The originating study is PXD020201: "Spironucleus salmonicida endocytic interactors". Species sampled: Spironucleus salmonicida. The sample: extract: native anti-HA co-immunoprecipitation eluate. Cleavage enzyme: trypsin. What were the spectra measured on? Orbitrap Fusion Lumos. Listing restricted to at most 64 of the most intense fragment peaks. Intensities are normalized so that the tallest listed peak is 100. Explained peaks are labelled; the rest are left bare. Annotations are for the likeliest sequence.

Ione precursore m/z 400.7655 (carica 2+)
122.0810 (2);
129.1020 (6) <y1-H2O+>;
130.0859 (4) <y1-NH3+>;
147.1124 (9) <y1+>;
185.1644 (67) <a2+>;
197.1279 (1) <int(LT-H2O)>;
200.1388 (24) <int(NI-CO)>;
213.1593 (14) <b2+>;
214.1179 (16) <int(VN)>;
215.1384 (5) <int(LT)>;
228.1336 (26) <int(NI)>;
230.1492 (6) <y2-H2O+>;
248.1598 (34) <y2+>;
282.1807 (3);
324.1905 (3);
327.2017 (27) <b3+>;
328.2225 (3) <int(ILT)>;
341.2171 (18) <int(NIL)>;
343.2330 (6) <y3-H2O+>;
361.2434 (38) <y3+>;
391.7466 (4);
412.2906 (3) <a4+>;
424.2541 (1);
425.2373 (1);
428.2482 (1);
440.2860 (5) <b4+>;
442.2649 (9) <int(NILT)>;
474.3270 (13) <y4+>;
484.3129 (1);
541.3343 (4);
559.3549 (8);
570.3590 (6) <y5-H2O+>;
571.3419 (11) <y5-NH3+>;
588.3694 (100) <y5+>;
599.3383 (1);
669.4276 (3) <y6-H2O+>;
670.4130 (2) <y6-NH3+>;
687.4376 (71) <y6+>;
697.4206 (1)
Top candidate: IVNILTK, probability 0.99
Modifications: none | Molecular formula: C37H69N9O10 | From protein: Annexin (SS50377_10477, V6LZS9) | Residues: 188-194 | Species: Spironucleus salmonicida | Neutral mass: 799.516 Da | Residues the ladder does not order: none